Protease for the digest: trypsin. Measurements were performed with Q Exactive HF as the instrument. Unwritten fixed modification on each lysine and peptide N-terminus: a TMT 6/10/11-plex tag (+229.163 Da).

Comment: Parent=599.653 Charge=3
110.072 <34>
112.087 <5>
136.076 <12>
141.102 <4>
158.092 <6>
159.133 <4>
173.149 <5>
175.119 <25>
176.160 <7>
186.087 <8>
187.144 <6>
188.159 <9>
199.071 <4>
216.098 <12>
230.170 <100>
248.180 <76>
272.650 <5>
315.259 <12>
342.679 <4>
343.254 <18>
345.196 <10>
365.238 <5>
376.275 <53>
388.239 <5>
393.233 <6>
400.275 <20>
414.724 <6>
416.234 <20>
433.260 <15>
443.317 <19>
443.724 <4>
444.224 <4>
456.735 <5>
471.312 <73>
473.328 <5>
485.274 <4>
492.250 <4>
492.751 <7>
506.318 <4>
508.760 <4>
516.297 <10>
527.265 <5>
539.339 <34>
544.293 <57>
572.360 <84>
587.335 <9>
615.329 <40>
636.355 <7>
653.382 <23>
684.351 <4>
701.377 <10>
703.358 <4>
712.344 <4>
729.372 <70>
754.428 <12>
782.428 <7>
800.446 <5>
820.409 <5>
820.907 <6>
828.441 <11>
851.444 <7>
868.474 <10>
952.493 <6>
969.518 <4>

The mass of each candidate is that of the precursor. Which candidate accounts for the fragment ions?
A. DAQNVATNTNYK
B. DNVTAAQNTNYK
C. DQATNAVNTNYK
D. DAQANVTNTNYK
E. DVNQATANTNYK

The answer is D. The counts of b and y ions that match are 10 for A, 6 for B, 7 for C, 12 for D and 6 for E.

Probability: 99%
Labelled peaks: y1 376.275 | y2 539.339 | y3 653.382 | y4 754.428 | y5 868.474 | y6 969.518 | b1 345.196 | b2 416.234 | b3 544.293 | b4 615.329 | b5 729.372 | b6 828.441 | y3-NH3 636.355 | y5-NH3 851.444 | y6-NH3 952.493 | b3-NH3 527.265 | b5-NH3 712.344 | a2 388.239 | a3 516.297 | a4 587.335 | a5 701.377 | a6 800.446 | imm Y 136.076 | intact tag 230.170